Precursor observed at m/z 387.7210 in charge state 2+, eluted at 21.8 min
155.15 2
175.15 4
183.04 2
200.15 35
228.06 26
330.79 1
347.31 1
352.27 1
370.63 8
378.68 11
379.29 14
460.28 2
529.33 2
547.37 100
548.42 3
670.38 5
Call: NISIAEK
Confidence: 99%
PTMs: none
Molecular formula: C33H59N9O12
Backbone bonds with an ion: 3 of 6
Source protein: Rubrerythrin (rbr, A0A0P0FUT1)
Location: 124-130
Protein's organism: Bacteroides thetaiotaomicron
Stretches of unproven order: N1-I2, A5-K7
Fragment ions:
ion	m/z
a2	200.15
b2	228.06
y3	347.31
prec-H2O++	378.68
y4	460.28
y5-H2O	529.33
y5	547.37
y5 13C	548.42

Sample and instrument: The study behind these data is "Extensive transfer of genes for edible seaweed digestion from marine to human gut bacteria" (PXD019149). Sampled organism(s): Bacteroides thetaiotaomicron. Recorded for this sample: strain: 3731. The proteins were cleaved with trypsin. How were the spectra acquired? On LTQ Orbitrap Classic, using CID. Fragment m/z values are accurate only to about 0.5.